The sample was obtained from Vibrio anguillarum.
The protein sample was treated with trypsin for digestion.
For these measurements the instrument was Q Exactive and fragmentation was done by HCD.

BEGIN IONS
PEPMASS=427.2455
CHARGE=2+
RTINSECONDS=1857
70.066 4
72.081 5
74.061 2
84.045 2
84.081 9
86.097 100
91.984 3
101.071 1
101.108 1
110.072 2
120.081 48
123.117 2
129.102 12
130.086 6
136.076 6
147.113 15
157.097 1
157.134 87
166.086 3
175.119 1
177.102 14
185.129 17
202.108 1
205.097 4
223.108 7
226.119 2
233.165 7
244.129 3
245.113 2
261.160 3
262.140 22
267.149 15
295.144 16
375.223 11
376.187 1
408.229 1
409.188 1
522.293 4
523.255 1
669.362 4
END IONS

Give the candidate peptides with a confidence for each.
ALFFIDK (secure)

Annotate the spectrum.
* 84.081 = immonium K-NH3
* 86.097 = immonium L/I
* 101.108 = immonium K
* 120.081 = immonium F
* 129.102 = y1-H2O
* 130.086 = y1-NH3
* 147.113 = y1
* 157.134 = a2
* 185.129 = b2
* 233.165 = int. LF-CO
* 244.129 = y2-H2O
* 245.113 = y2-NH3
* 261.160 = int. LF
* 262.140 = y2
* 267.149 = int. FF-CO
* 295.144 = int. FF
* 375.223 = y3
* 376.187 = int. FID
* 408.229 = int. LFF
* 522.293 = y4
* 523.255 = int. FFID
* 669.362 = y5

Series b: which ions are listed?
b2.

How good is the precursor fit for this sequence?
The expected m/z is 427.2445, making the error +2.2 ppm.

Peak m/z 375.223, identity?
For m/z 375.223, the assignment is y3: the last 3 residues (IDK), charge 1+.